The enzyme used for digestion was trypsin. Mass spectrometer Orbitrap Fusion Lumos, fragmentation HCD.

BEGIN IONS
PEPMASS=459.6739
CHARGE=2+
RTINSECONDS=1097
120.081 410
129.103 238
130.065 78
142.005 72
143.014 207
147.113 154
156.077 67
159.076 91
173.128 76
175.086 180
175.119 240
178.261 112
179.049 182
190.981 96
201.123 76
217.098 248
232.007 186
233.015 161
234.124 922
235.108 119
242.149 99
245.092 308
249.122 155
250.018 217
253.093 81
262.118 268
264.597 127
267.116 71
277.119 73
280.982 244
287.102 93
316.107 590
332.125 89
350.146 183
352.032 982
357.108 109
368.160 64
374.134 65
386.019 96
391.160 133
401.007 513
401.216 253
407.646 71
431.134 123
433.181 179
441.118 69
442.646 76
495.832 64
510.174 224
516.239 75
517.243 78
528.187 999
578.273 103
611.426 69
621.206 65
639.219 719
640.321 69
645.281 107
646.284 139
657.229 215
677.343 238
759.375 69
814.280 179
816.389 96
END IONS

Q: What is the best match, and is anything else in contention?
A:
- NFEPDHC[Carbamidomethyl] (high)

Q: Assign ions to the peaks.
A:
| m/z | ion |
|---|---|
| 179.05 | y(1) |
| 316.11 | y(2) |
| 431.13 | y(3) |
| 528.19 | y(4) |
| 264.60 | y(4)++ |
| 657.23 | y(5) |
| 262.12 | b(2) |
| 391.16 | b(3) |
| 510.17 | y(4)-H2O |
| 639.22 | y(5)-H2O |
| 245.09 | b(2)-NH3 |
| 374.13 | b(3)-NH3 |
| 234.12 | a(2) |
| 249.12 | internal FE-CO |
| 253.09 | internal DH |
| 277.12 | internal FE |
| 350.15 | internal PDH |
| 120.08 | immonium F |

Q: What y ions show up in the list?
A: y1, y2, y3, y4 and y5.

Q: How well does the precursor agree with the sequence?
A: Calculation gives m/z 459.6742, hence an error of -0.6 ppm.

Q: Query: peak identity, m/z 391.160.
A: The ion at m/z 391.160 is b(3), corresponding to the first 3 residues (NFE), charge 1+.

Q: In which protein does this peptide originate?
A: G kinase-anchoring protein 1 (Gkap1, Q9JMB0), residues 359 to 365.